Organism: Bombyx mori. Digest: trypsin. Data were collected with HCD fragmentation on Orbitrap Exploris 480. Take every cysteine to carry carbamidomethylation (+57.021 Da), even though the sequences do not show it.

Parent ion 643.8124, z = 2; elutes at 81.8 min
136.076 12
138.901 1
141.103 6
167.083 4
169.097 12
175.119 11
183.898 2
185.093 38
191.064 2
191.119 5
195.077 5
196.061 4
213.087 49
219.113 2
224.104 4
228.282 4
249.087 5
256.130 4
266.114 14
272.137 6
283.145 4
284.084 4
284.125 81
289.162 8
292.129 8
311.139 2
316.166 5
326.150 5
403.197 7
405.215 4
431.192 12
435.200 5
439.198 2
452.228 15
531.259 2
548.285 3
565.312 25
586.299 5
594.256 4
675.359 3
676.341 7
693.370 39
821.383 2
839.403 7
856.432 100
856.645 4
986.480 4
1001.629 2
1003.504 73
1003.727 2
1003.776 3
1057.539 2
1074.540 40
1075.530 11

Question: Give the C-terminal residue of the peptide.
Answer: R (arginine).

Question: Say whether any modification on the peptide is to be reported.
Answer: No, none.

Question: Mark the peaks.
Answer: 175.119 is y1, 289.162 is y2, 452.228 is y3, 565.312 is y4, 693.370 is y5, 856.432 is y6, 1003.504 is y7, 1074.540 is y8, 586.299 is y9++, 213.087 is b2, 284.125 is b3, 431.192 is b4, 594.256 is b5, 272.137 is y2-NH3, 435.200 is y3-NH3, 548.285 is y4-NH3, 676.341 is y5-NH3, 839.403 is y6-NH3, 986.480 is y7-NH3, 195.077 is b2-H2O, 266.114 is b3-H2O, 185.093 is a2, 256.130 is a3, 403.197 is a4, 141.103 is int PA-CO, 169.097 is int PA, 191.119 is int AF-CO, 219.113 is int AF, 283.145 is int FY-CO, 292.129 is int YQ, 311.139 is int FY, 316.166 is int PAF, 405.215 is int YQL, 439.198 is int FYQ, 136.076 is immonium Y

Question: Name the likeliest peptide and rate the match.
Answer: DPAFYQLYNR - very strong

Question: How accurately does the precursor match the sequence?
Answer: Taking 643.8118 as the calculated m/z, the error equals +0.9 ppm.